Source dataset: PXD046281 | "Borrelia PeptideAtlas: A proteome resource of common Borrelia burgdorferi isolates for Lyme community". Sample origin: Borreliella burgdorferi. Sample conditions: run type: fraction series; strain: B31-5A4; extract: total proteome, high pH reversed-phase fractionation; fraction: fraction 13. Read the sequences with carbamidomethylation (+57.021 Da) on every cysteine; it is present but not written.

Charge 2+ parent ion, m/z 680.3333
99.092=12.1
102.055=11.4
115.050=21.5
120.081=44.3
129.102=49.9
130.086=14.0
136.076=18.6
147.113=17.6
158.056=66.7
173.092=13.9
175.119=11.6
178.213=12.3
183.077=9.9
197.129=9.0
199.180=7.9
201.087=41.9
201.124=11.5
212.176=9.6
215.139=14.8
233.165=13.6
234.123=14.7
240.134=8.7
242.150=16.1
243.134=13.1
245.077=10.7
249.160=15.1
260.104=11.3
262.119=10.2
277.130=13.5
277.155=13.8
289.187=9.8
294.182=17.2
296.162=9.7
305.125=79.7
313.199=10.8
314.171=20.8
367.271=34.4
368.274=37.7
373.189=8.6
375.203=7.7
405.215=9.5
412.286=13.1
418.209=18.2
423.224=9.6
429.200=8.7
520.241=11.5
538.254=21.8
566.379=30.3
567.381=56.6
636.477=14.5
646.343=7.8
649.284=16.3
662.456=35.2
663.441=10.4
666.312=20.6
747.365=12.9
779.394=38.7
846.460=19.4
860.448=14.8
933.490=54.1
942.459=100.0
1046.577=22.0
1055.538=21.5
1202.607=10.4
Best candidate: [+42.0106]-N[+0.9840]FIYLQDEFK
P(correct): 0.85
Lower-ranked matches: something unlisted, probability 0.15
Elemental formula: C65H90N12O20
Calculated mass: 1358.6394 Da
Stretches of unproven order: none
Fragment ions:
99.092=12.1 (unknown)
102.055=11.4 (imm(E))
115.050=21.5 (unknown)
120.081=44.3 (imm(F))
129.102=49.9 (y1-H2O+)
130.086=14.0 (y1-NH3+)
136.076=18.6 (imm(Y))
147.113=17.6 (y1+)
158.056=66.7 (unknown)
173.092=13.9 (unknown)
175.119=11.6 (unknown)
178.213=12.3 (unknown)
183.077=9.9 (unknown)
197.129=9.0 (unknown)
199.180=7.9 (unknown)
201.087=41.9 (unknown)
201.124=11.5 (unknown)
212.176=9.6 (unknown)
215.139=14.8 (unknown)
233.165=13.6 (unknown)
234.123=14.7 (unknown)
240.134=8.7 (unknown)
242.150=16.1 (unknown)
243.134=13.1 (unknown)
245.077=10.7 (unknown)
249.160=15.1 (unknown)
260.104=11.3 (unknown)
262.119=10.2 (unknown)
277.130=13.5 (unknown)
277.155=13.8 (y2-NH3+)
289.187=9.8 (unknown)
294.182=17.2 (y2+)
296.162=9.7 (unknown)
305.125=79.7 (unknown)
313.199=10.8 (unknown)
314.171=20.8 (unknown)
367.271=34.4 (unknown)
368.274=37.7 (unknown)
373.189=8.6 (unknown)
375.203=7.7 (unknown)
405.215=9.5 (y3-H2O+)
412.286=13.1 (unknown)
418.209=18.2 (unknown)
423.224=9.6 (y3+)
429.200=8.7 (unknown)
520.241=11.5 (y4-H2O+)
538.254=21.8 (y4+)
566.379=30.3 (unknown)
567.381=56.6 (unknown)
636.477=14.5 (unknown)
646.343=7.8 (unknown)
649.284=16.3 (y5-NH3+)
662.456=35.2 (unknown)
663.441=10.4 (unknown)
666.312=20.6 (y5+)
747.365=12.9 (unknown)
779.394=38.7 (y6+)
846.460=19.4 (unknown)
860.448=14.8 (unknown)
933.490=54.1 (unknown)
942.459=100.0 (y7+)
1046.577=22.0 (unknown)
1055.538=21.5 (y8+)
1202.607=10.4 (y9+)